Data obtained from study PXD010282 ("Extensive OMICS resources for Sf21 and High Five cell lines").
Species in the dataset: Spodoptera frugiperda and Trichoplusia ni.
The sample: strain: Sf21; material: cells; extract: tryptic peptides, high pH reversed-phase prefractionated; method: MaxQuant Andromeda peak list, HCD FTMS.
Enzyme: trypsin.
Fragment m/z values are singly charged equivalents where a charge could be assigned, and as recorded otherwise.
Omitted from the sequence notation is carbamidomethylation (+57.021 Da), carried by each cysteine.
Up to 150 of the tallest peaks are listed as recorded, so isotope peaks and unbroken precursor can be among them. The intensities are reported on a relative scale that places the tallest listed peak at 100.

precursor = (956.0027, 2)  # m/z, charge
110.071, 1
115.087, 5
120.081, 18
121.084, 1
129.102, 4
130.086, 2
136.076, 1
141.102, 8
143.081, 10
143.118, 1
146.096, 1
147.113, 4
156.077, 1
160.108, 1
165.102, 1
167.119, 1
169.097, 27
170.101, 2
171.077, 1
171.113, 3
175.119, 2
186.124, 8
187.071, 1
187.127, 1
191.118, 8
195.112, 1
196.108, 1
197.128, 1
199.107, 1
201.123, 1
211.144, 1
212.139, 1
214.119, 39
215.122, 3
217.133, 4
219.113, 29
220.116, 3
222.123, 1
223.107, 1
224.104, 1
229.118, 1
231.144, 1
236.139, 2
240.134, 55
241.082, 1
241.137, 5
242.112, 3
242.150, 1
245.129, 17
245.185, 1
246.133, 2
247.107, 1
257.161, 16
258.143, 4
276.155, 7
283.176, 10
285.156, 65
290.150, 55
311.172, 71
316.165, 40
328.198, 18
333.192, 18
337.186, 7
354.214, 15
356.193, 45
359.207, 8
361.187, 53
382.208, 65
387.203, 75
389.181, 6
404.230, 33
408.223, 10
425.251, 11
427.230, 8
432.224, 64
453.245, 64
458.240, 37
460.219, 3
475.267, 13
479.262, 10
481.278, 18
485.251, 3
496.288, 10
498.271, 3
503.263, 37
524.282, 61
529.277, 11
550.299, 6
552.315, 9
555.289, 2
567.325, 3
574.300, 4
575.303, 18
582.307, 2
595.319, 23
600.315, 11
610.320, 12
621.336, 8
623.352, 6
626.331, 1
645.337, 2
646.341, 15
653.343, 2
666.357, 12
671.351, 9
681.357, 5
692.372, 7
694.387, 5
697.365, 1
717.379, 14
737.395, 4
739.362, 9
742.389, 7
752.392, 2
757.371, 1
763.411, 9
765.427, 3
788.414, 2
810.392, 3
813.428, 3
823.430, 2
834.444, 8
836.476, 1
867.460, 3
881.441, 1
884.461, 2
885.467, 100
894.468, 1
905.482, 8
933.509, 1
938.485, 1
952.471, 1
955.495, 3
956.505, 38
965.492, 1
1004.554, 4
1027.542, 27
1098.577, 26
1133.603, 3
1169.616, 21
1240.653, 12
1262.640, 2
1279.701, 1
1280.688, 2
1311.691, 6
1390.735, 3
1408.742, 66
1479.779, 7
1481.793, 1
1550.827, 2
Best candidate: FAAAAAPAAAAAAPAAAAVEEK 99%
Elemental formula: C85H135N23O27 | Monoisotopic mass: 1909.9898 Da | Intensity explained: 60% | Backbone bonds with an ion: 17 of 21 | Protein's organism: Spodoptera frugiperda | Neutral mass: 1909.991 Da | Stretches of unproven order: F1-A2, A18-E20
Ion assignments: y1 = 147.11 | y2 = 276.16 | y5 = 575.30 | y6 = 646.34 | y7 = 717.38 | y8 = 788.41 | y9 = 885.47 | y11 = 1027.54 | y12 = 1098.58 | y13 = 1169.62 | y14 = 1240.65 | y15 = 1311.69 | y16 = 1408.74 | y17 = 1479.78 | y18 = 1550.83 | b2 = 219.11 | b3 = 290.15 | b4 = 361.19 | b5 = 432.22 | b6 = 503.26 | b7 = 600.32 | b8 = 671.35 | b9 = 742.39 | b10 = 813.43 | b11 = 884.46 | y1-H2O = 129.10 | y1-NH3 = 130.09 | y2-H2O = 258.14 | y9-H2O = 867.46 | y10-H2O = 938.49 | y16-H2O = 1390.74 | b6-H2O = 485.25 | b7-H2O = 582.31 | b8-H2O = 653.34 | a2 = 191.12 | a4 = 333.19 | a5 = 404.23 | a6 = 475.27 | int. AAA = 214.12 | int. AAP = 240.13 | int. AAV = 242.15 | int. AAAA = 285.16 | int. AAAP = 311.17 | int. PAAAA = 382.21 | int. PAAAAA = 453.25 | int. PAAAAV = 481.28 | imm. F = 120.08 | imm. F iso1 = 121.08 | int. AAA iso1 = 215.12 | b2 iso1 = 220.12 | int. AAP iso1 = 241.14